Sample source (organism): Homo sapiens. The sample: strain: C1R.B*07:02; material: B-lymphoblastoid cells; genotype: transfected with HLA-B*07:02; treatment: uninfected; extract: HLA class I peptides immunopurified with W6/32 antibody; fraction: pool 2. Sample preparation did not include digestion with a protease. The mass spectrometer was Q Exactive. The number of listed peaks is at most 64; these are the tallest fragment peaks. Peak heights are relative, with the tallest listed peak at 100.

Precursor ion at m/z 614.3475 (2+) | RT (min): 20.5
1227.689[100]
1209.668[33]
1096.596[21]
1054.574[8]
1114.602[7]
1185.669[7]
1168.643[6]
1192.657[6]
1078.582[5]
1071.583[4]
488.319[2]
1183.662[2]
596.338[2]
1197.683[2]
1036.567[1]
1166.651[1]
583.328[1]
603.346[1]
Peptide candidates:
#1 RPAGSRDTVRL - high, 90%
Modifications: none; Calculated monoisotopic mass: 1226.6844 Da; Mass error: -3.2 ppm; Share of listed intensity explained: 67%; Backbone bonds with an ion: 4 of 10; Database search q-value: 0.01; Protein match: Zinc finger and BTB domain-containing protein 42 (ZBTB42, B2RXF5); Residues: 56-66; Taxon: Homo sapiens; Precursor neutral mass: 1226.680 Da; Stretches of unproven order: P2-R6, T8-R10
Annotated peaks:
488.32  y(4)
603.35  y(5)
1071.58  y(10)
1096.60  b(10)
1054.57  y(10)-NH3
1078.58  b(10)-H2O
1227.69  p